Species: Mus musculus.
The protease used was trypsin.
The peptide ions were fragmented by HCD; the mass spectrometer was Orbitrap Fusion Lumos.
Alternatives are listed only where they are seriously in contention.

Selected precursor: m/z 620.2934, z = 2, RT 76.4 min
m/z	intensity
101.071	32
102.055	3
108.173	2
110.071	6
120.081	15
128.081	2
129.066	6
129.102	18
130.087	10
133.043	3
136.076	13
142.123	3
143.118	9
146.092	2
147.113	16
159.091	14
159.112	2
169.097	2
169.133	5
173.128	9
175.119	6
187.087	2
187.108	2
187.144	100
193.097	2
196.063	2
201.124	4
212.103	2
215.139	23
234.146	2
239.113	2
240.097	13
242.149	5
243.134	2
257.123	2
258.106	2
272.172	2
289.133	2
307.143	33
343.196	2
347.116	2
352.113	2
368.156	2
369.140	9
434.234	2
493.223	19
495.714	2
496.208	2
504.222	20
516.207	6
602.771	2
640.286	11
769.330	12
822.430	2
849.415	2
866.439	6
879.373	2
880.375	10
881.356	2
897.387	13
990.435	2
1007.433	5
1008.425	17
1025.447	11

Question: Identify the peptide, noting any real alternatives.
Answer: TLQQEFWC[+57.0215]K (99%)

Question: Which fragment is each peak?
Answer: {"y1": 147.113, "y2": 307.143, "y3": 493.223, "y4": 640.286, "y5": 769.330, "y6": 897.387, "y7": 1025.447, "b2": 215.139, "b3": 343.196, "y1-H2O": 129.102, "y1-NH3": 130.087, "y2-H2O": 289.133, "y6-H2O": 879.373, "y6-NH3": 880.375, "y7-H2O": 1007.433, "y7-NH3": 1008.425, "y7-H2O 2+": 504.222, "a2": 187.144, "internal-QE-H2O": 240.097, "internal-LQ": 242.149, "internal-QQ": 257.123, "internal-QE": 258.106, "internal-WC[+57.0215]": 347.116, "immonium Q": 101.071, "immonium E": 102.055, "immonium F": 120.081, "immonium C(cam)": 133.043, "immonium W": 159.091}

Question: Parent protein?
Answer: Nuclear pore complex protein Nup160 (Nup160, Q9Z0W3), residues 488 to 496.

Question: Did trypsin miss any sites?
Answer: Count: 0.

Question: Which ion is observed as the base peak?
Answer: It is a2 at m/z 187.144: the first 2 residues (TL), charge 1+, minus CO.

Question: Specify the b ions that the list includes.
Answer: b2 and b3.